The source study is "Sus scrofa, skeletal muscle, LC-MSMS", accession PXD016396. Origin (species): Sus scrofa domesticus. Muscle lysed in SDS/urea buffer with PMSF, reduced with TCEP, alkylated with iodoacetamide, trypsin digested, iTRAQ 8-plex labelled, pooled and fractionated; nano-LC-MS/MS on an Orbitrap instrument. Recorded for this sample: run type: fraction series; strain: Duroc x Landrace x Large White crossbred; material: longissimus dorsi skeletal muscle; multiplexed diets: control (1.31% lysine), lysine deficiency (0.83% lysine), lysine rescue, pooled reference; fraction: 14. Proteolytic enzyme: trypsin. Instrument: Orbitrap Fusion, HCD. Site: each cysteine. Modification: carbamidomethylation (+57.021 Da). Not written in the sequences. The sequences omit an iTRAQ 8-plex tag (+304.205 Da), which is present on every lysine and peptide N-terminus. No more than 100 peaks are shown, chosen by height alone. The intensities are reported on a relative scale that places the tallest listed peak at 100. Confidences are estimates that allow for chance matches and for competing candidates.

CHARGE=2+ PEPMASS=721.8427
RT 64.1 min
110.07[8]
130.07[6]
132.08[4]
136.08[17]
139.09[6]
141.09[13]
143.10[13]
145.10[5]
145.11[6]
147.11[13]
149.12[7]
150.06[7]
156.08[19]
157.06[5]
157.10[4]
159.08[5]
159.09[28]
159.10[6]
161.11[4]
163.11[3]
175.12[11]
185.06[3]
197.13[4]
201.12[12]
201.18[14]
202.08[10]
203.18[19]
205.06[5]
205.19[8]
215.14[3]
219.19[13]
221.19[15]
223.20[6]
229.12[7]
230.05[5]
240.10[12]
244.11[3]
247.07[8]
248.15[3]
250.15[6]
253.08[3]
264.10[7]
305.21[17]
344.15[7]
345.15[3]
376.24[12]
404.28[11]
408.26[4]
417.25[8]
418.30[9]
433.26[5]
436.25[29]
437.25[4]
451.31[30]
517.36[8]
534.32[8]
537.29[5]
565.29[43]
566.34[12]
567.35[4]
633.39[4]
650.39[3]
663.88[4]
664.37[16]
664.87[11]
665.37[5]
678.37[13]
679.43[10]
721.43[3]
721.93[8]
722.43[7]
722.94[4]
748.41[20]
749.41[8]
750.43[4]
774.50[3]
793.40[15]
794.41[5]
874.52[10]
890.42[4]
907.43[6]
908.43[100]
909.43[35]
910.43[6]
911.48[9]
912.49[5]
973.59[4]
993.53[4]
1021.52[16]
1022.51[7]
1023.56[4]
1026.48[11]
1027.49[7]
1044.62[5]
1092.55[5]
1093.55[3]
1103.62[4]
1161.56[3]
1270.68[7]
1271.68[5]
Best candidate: MEIDDLASNM (0.99)
Modified residues: only the fixed ones
Elemental formula: C52[13C]7H99N14[15N]O22S2
Mass error: -1.9 ppm
Cleavages seen: 9 of 9
Measured neutral mass: 1441.671 Da
Order not fixed by the main ion series: none
Interpreted peaks: 150.06 y1 | 264.10 y2 | 436.25 b1 | 565.29 b2 | 678.37 b3 | 793.40 b4 | 908.43 b5 | 1021.52 b6 | 1092.55 b7 | 247.07 y2-NH3 | 890.42 b5-H2O | 1161.56 b8-H2O | 408.26 a1 | 537.29 a2 | 650.39 a3 | 344.15 int(IDD) | 437.25 b1+i | 794.41 b4+i | 909.43 b5+i | 910.43 b5+2i | 1022.51 b6+i | 1093.55 b7+i